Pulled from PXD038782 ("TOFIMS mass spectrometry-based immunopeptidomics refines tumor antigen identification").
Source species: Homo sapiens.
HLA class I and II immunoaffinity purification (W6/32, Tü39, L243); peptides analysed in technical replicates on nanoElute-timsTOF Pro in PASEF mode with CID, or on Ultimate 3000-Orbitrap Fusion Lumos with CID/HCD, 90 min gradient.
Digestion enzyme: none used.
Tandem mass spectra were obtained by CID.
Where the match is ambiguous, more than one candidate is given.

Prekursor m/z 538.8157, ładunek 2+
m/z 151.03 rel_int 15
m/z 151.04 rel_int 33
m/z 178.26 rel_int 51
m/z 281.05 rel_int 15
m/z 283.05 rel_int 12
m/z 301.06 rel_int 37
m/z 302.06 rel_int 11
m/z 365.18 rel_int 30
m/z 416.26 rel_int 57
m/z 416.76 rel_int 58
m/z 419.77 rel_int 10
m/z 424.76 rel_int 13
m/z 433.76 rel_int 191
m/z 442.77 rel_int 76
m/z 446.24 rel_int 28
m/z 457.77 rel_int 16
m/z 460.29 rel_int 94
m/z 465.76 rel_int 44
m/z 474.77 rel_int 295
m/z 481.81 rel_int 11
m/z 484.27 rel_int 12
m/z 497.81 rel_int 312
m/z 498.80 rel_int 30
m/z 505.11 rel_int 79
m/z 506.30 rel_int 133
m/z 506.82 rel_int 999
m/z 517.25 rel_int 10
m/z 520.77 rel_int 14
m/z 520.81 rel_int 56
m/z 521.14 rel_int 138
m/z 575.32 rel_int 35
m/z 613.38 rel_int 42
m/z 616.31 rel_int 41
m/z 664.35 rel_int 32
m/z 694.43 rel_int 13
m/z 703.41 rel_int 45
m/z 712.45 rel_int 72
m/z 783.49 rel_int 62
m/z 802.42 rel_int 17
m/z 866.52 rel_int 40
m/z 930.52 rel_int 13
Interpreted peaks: [(365.18, "y3 +AM(ox)K"), (613.38, "b5"), (712.45, "b6 +V"), (783.49, "b7 +A"), (930.52, "b8 +M(ox)"), (465.76, "b8^2"), (446.24, "y4-H2O"), (575.32, "y5-NH3"), (694.43, "b6-H2O"), (866.52, "b8-CH4SO"), (506.82, "precursor-CH4SO^2")]
Call: RTLNKVAM(ox)K
Confidence: very likely, 90%
Modified residues: oxidation on M8; Theoretical neutral mass: 1075.6172 Da; Matched intensity: 42%; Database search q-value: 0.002; Residues the ladder does not order: R1-K5